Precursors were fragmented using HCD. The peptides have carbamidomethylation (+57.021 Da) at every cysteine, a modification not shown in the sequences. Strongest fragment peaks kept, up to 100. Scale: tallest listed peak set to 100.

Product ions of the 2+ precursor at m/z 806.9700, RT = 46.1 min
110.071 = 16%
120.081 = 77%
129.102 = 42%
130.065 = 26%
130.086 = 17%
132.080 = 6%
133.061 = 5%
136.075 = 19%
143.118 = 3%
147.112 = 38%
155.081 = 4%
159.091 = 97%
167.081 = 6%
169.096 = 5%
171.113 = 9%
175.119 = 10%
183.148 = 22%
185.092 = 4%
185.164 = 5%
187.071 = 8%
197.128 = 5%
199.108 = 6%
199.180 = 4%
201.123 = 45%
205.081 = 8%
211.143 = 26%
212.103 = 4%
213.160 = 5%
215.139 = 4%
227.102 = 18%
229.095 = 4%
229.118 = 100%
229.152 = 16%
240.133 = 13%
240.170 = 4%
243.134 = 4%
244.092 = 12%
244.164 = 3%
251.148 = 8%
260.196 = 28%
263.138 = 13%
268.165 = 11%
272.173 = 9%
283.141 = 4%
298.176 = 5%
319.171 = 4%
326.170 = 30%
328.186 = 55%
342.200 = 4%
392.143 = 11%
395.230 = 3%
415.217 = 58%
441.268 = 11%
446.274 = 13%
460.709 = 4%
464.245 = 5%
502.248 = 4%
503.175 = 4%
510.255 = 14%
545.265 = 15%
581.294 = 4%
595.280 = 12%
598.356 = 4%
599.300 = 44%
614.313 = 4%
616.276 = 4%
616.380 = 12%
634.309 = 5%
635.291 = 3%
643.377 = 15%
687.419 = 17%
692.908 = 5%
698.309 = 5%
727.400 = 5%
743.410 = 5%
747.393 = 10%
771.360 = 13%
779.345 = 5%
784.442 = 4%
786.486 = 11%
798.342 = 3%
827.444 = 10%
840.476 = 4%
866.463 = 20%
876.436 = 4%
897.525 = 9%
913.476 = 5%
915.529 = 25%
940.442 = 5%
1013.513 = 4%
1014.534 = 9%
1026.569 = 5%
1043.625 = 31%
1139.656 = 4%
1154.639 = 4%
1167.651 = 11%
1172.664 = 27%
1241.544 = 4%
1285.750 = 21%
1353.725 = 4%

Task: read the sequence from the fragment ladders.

Precursor at m/z 806.9700 and 2+, hence neutral mass 1611.925 Da.

y ions read from the C-terminal end; the starting point is water plus a proton (19.018):
y1 147.112: +128.094 = K
y2 260.196: +113.084 = L/I
y3 446.274: +186.078 = W
y5 616.380: +170.106 = a gap consistent with A + V, or G + L/I
y6 687.419: +71.039 = A
y7 786.486: +99.067 = V
y8 915.529: +129.043 = E
y9 1043.625: +128.096 = K
y10 1172.664: +129.039 = E
y11 1285.750: +113.086 = L/I
Last y ion to MH+: 327.18 = a gap, not read here

In the b series, reading runs from the N-terminus and begins at a proton (1.007):
b2 229.118: +228.111 = a gap consistent with D + L/I, or E + V, or M + P
b3 328.186: +99.068 = V
b4 441.268: +113.082 = L/I
b(n) 827.444: +386.176 = a gap, not read here
b(n) 1167.651: +340.207 = a gap, not read here
b(n) 1353.725: +186.074 = W
Beyond the last b ion, up to the whole peptide (MH+, less water): 241.20 = a gap consistent with K + L/I

These steps get as far as [gap 228.111]VLEKEVA[gap 170.106]WLK, leaving the gaps open. I and L are not distinguished.

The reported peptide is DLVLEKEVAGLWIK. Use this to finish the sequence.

228.111 = DL (calculated 228.111)
170.106 = GL (calculated 170.106)
The peptide's calculated mass is 1611.924 Da.

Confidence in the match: 99%
Peaks accounted for:
| m/z | ion |
|---|---|
| 129.10 | y1-H2O |
| 130.09 | y1-NH3 |
| 143.12 | internal-VA-CO |
| 147.11 | y1 |
| 159.09 | Imm-W |
| 171.11 | internal-VA |
| 185.16 | internal-LV-CO |
| 201.12 | a2 |
| 213.16 | internal-LV |
| 215.14 | internal-LE-CO |
| 229.12 | b2 |
| 243.13 | internal-LE |
| 260.20 | y2 |
| 328.19 | b3 |
| 342.20 | internal-VLE |
| 441.27 | b4 |
| 446.27 | y3 |
| 616.38 | y5 |
| 643.38 | y11 2+ |
| 687.42 | y6 |
| 692.91 | y12 2+ |
| 786.49 | y7 |
| 827.44 | b7 |
| 897.53 | y8-H2O |
| 915.53 | y8 |
| 1043.63 | y9 |
| 1139.66 | a11 |
| 1167.65 | b11 |
| 1172.66 | y10 |
| 1285.75 | y11 |
| 1353.73 | b12 |